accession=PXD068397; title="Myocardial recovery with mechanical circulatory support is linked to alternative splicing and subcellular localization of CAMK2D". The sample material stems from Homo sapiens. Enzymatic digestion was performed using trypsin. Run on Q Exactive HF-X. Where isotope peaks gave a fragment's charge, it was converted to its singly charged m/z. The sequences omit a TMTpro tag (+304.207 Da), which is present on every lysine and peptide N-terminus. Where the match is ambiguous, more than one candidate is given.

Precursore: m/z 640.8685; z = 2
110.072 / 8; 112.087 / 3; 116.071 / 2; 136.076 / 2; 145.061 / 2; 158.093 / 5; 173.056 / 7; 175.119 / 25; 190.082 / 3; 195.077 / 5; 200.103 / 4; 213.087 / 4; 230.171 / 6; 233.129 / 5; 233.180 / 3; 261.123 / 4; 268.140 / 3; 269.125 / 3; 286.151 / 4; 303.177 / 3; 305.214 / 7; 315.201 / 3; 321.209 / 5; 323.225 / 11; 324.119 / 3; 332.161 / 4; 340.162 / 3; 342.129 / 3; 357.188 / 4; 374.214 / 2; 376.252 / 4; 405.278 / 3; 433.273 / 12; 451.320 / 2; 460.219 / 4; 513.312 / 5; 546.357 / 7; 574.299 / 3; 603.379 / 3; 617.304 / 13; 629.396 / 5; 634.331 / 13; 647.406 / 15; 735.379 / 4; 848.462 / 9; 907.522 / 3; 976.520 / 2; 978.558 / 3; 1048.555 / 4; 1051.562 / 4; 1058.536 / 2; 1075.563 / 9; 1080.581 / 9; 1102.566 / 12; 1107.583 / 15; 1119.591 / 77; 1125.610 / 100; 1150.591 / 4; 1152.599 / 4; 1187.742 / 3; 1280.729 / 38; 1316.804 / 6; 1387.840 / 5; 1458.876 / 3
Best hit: QLTPYAQR [0.99]
Formula: C51[13C]7H94N14[15N]2O16; Mass error: +1.2 ppm; Share of listed intensity explained: 34%; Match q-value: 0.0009; Source protein: Apolipoprotein A-IV (APOA4, P06727); Protein positions: 156-163; Taxon: Homo sapiens; Observed mass: 1279.722 Da; Order taken from the database: P4-Y5
Fragment assignments:
110.072 / 8 ?; 112.087 / 3 Imm-R-NH3; 116.071 / 2 ?; 136.076 / 2 Imm-Y; 145.061 / 2 ?; 158.093 / 5 y1-NH3; 173.056 / 7 ?; 175.119 / 25 y1; 190.082 / 3 ?; 195.077 / 5 ?; 200.103 / 4 ?; 213.087 / 4 ?; 230.171 / 6 ?; 233.129 / 5 ?; 233.180 / 3 ?; 261.123 / 4 ?; 268.140 / 3 ?; 269.125 / 3 ?; 286.151 / 4 y2-NH3; 303.177 / 3 y2; 305.214 / 7 whole tag; 315.201 / 3 ?; 321.209 / 5 ?; 323.225 / 11 ?; 324.119 / 3 ?; 332.161 / 4 internal PYA; 340.162 / 3 ?; 342.129 / 3 ?; 357.188 / 4 y3-NH3; 374.214 / 2 y3; 376.252 / 4 ?; 405.278 / 3 a1; 433.273 / 12 b1; 451.320 / 2 ?; 460.219 / 4 internal PYAQ; 513.312 / 5 ?; 546.357 / 7 b2; 574.299 / 3 ?; 603.379 / 3 ?; 617.304 / 13 y5-NH3; 629.396 / 5 b3-H2O; 634.331 / 13 y5; 647.406 / 15 b3; 735.379 / 4 y6; 848.462 / 9 y7; 907.522 / 3 b5; 976.520 / 2 ?; 978.558 / 3 b6; 1048.555 / 4 ?; 1051.562 / 4 ?; 1058.536 / 2 ?; 1075.563 / 9 ?; 1080.581 / 9 ?; 1102.566 / 12 ?; 1107.583 / 15 ?; 1119.591 / 77 ?; 1125.610 / 100 ?; 1150.591 / 4 ?; 1152.599 / 4 ?; 1187.742 / 3 ?; 1280.729 / 38 precursor; 1316.804 / 6 ?; 1387.840 / 5 ?; 1458.876 / 3 ?